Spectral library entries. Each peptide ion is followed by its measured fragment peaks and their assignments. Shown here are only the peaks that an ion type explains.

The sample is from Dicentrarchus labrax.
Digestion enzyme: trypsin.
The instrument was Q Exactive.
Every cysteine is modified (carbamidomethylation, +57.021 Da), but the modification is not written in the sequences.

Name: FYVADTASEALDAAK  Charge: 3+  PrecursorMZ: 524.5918
120.081,1000 [imm F];
129.102,273 [y1-H2O];
130.086,172 [y1-NH3];
136.076,781 [imm Y];
143.081,56 [int. AA];
143.118,95 [int. VA-CO];
147.113,298 [y1];
157.133,109 [int. AL-CO];
171.113,127 [int. VA];
173.092,58 [int. TA];
185.128,97 [int. AL];
187.071,75 [int. AD];
189.087,290 [int. DT-CO];
199.071,177 [int. DT-H2O];
200.139,65 [y2-H2O];
217.082,371 [int. DT];
218.150,243 [y2];
229.118,65 [int. LD];
235.144,130 [int. YV-CO];
258.108,58 [int. DAA];
263.139,65 [int. YV];
270.109,189 [int. ADT-H2O];
283.144,784 [a2];
286.139,67 [int. VAD];
288.119,276 [int. ADT];
289.187,350 [y3];
300.155,266 [int. ALD];
311.139,524 [b2];
334.176,63 [int. YVA];
371.193,112 [int. ALDA];
387.187,83 [y4-NH3];
404.213,358 [y4];
410.207,206 [b3];
449.202,79 [int. YVAD];
481.244,98 [b4];
517.298,430 [y5];
588.334,791 [y6];
596.271,66 [b5];
679.307,111 [b6-H2O];
697.317,79 [b6];
699.367,100 [y7-H2O];
717.377,257 [y7];
786.399,66 [y8-H2O];
804.408,554 [y8];
857.435,56 [y9-H2O];
875.445,103 [y9];
958.483,63 [y10-H2O]
ID confidence: firm

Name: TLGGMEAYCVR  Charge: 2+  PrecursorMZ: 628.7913
104.053,83 [imm M];
133.043,26 [imm C(cam)];
136.076,44 [imm Y];
175.119,82 [y1];
187.144,1000 [a2];
197.128,20 [b2-H2O];
215.139,174 [b2];
228.134,22 [int. LGG];
246.090,20 [int. GGM];
254.149,31 [b3-H2O];
261.090,22 [int. ME];
272.160,38 [b3];
274.186,25 [y2];
311.171,39 [b4-H2O];
417.191,23 [y3-NH3];
434.219,51 [y3];
597.281,126 [y4];
668.317,170 [y5];
779.347,28 [y6-H2O];
797.360,173 [y6];
928.400,41 [y7];
985.419,62 [y8];
1042.443,449 [y9]
ID confidence: firm

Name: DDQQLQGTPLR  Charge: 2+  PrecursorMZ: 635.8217
101.071,454 [imm Q];
175.119,357 [y1];
203.066,139 [a2];
231.061,275 [b2];
341.109,120 [b3-H2O];
359.119,224 [b3];
368.228,100 [y3-NH3];
385.256,480 [y3];
486.305,110 [y4];
487.178,137 [b4];
543.324,789 [y5];
671.382,1000 [y6];
784.466,636 [y7];
912.523,222 [y8]
ID confidence: firm

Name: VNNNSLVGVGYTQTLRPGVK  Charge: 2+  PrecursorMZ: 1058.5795
214.119,120 [b2];
229.093,98 [int. NN];
298.115,69 [int. NNS-H2O];
315.167,68 [int. NSL];
316.125,64 [int. NNS];
328.161,74 [b3];
400.256,214 [y4];
512.212,101 [b5-NH3];
529.238,142 [b5];
556.357,83 [y5];
625.295,113 [b6-NH3];
642.322,112 [b6];
669.439,76 [y6];
724.361,120 [b7-NH3];
770.488,78 [y7];
999.598,149 [y9];
1000.597,149 [y9 isotope];
1162.661,118 [y10];
1219.682,778 [y11];
1318.749,134 [y12];
1319.751,136 [y12 isotope];
1375.770,1000 [y13];
1474.846,568 [y14];
1587.921,136 [y15];
1674.958,91 [y16]
ID confidence: firm

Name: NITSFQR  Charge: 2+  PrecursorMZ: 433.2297
74.061,99 [imm T];
84.045,46 [imm Q-NH3];
86.097,876 [imm L/I];
87.056,75 [a1];
112.087,38 [imm R-NH3];
120.081,176 [imm F];
158.093,25 [y1-NH3];
175.119,177 [y1];
200.139,1000 [a2];
211.108,38 [b2-NH3];
215.139,34 [int. IT];
228.134,115 [b2];
276.134,25 [int. FQ];
286.151,81 [y2-NH3];
303.177,35 [y2];
312.156,26 [b3-NH3];
450.246,89 [y3];
537.277,179 [y4];
621.302,32 [y5-NH3];
638.326,538 [y5]
ID confidence: firm